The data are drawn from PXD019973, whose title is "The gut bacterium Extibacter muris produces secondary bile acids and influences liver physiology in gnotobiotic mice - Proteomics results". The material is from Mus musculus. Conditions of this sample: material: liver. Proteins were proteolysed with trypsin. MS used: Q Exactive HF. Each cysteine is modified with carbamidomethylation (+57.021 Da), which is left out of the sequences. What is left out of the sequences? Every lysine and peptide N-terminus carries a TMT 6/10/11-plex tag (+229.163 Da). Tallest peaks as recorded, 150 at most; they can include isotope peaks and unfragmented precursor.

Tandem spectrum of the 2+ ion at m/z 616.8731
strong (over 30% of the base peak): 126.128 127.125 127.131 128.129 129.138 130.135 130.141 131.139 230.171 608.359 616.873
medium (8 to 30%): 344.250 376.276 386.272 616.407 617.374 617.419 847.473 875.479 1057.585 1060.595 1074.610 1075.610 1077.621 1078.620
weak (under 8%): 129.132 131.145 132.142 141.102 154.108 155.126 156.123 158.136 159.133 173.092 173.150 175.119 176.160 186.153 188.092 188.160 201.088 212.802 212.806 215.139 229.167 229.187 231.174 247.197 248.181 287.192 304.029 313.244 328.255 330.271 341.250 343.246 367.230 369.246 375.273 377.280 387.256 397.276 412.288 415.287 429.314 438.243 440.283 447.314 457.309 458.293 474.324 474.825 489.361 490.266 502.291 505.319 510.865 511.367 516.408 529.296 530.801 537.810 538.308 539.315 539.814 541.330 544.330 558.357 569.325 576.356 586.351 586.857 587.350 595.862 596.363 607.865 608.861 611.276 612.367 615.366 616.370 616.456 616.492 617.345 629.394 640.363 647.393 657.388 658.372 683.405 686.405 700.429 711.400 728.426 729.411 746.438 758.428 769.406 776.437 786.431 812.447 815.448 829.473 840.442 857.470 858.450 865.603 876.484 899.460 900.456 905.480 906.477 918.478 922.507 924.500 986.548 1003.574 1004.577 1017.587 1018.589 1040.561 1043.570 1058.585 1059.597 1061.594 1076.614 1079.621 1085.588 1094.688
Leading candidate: RAEAAEK [secure]
Elemental formula: C47[13C]8H95N13[15N]2O16 | Calculated mass: 1231.7290 Da | Precursor mass error: +2.1 ppm | Cleavages seen: 6 of 6 | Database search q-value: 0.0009 | From protein: Caldesmon 1 (Cald1, E9QA15) | Position in protein: 588-594 | Protein's organism: Mus musculus | Observed mass: 1231.732 Da | Residues the ladder does not order: none
Fragment matches:
- 126.128: tag reporter
- 127.125: tag reporter
- 127.131: tag reporter
- 128.129: tag reporter
- 129.132: tag reporter
- 129.138: tag reporter
- 130.135: tag reporter
- 130.141: tag reporter
- 131.139: tag reporter
- 131.145: tag reporter
- 132.142: tag reporter isotope
- 230.171: tag ion
- 231.174: tag ion isotope
- 376.276: y1
- 377.280: y1 isotope
- 386.272: b1
- 429.314: a2
- 440.283: b2-NH3
- 457.309: b2
- 505.319: y2
- 558.357: a3
- 569.325: b3-NH3
- 576.356: y3
- 586.351: b3
- 587.350: b3 isotope
- 607.865: parent-H2O++
- 608.359: parent-NH3++
- 608.861: parent-NH3++ isotope
- 616.873: parent++
- 617.374: parent++ isotope
- 629.394: a4
- 640.363: b4-NH3
- 647.393: y4
- 657.388: b4
- 700.429: a5
- 711.400: b5-NH3
- 728.426: b5
- 758.428: y5-H2O
- 776.437: y5
- 829.473: a6
- 840.442: b6-NH3
- 847.473: y6
- 857.470: b6